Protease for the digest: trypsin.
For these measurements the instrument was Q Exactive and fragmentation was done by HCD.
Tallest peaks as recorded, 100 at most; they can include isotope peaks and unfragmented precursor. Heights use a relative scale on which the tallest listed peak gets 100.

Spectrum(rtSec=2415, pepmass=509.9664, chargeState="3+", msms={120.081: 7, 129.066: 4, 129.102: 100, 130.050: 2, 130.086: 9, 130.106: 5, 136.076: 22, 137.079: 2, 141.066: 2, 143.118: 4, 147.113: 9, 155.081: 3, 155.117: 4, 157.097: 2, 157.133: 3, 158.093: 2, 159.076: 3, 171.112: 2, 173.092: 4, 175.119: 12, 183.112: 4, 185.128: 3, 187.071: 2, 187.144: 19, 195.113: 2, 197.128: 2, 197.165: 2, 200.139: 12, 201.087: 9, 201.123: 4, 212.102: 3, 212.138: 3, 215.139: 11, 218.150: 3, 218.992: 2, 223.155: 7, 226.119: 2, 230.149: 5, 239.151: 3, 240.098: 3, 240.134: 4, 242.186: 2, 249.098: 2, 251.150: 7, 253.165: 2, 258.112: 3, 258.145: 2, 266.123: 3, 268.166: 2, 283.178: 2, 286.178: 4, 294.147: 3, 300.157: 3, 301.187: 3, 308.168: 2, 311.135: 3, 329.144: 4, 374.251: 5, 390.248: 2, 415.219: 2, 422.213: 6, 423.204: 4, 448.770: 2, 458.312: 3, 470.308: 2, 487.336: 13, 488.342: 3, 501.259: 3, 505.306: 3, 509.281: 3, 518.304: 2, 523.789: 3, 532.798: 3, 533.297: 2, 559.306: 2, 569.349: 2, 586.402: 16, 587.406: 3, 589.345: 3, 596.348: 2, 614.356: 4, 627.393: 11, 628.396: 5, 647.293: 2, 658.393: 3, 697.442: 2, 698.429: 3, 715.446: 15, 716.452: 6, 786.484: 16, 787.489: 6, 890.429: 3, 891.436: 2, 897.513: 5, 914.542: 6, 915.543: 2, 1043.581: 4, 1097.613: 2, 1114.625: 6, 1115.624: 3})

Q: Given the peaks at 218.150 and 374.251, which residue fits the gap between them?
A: The residue matching the gap of 156.101 is arginine (R), residue mass 156.101.

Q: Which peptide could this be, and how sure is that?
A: AKTLAEQAEVLRAK
Confidence: almost certain, 99%

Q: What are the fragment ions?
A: y1 = 147.113; y2 = 218.150; y3 = 374.251; y4 = 487.336; y5 = 586.402; y6 = 715.446; y7 = 786.484; y8 = 914.542; y9 = 1043.581; y10 = 1114.625; b2 = 200.139; b3 = 301.187; b6 = 614.356; y1-H2O = 129.102; y1-NH3 = 130.086; y2-NH3 = 201.123; y4-NH3 = 470.308; y6-H2O = 697.442; y8-NH3 = 897.513; y8-H2O++ = 448.770; b2-NH3 = 183.112; b3-H2O = 283.178; internal-TLA-H2O = 268.166; internal-TLA = 286.178; internal-AEV = 300.157; internal-AEQ-H2O = 311.135; internal-AEQ = 329.144; internal-TLAE = 415.219; y1-H2O isotope = 130.106; y4 isotope = 488.342; y5 isotope = 587.406; y6 isotope = 716.452; y7 isotope = 787.489; y8 isotope = 915.543; y10 isotope = 1115.624
Likely also present: HQGVM[Oxidation]VGM[Oxidation]GQKDSYVGDEAQSKR (5+, m/z 508.64): y1 = 175.119; b2 = 266.123; y3 = 390.248; b4 = 422.213; y4 = 518.304; y5 = 589.345; y8 = 890.429